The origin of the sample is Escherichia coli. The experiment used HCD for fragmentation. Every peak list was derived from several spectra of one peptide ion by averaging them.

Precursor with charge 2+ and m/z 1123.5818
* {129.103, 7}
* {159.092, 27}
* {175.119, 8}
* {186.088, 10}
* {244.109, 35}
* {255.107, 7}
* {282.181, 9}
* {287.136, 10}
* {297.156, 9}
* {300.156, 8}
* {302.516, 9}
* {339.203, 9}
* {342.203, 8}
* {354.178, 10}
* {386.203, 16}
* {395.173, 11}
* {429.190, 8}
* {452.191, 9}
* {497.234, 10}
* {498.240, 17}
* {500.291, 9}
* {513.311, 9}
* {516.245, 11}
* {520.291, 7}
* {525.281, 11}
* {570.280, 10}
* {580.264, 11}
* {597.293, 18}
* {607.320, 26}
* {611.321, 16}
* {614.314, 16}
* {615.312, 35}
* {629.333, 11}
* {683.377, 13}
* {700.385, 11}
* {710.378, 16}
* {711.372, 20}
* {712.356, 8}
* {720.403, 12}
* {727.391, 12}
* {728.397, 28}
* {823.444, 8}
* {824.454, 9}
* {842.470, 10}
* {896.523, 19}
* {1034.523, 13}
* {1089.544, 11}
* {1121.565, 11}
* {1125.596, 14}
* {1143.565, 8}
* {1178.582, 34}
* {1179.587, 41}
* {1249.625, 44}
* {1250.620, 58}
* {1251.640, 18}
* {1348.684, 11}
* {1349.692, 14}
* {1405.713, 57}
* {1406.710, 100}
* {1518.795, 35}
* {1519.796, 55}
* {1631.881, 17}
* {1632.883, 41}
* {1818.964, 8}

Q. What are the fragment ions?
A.
520.291	y4
607.320	y5
720.403	y6
1034.523	y9
1121.565	y10
1178.582	y11
1249.625	y12
1348.684	y13
1405.713	y14
1518.795	y15
1631.881	y16
244.109	b2
429.190	b4
1125.596	b12
823.444	b8-18
1251.640	b14-18
186.088	internal GQ
159.092	imm. W
1179.587	y11 isotope
1250.620	y12 isotope
1349.692	y13 isotope
1519.796	y15 isotope

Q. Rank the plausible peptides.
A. GWGQSVIIGVAGSGQEISTRPF
Confidence: near certain

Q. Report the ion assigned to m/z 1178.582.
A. Assignment for m/z 1178.582: y11, i.e. the last 11 residues (GSGQEISTRPF), charge 1+.

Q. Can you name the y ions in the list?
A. y4, y5, y6, y9, y10, y11, y12, y13, y14, y15 and y16.

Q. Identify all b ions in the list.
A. b2, b4 and b12.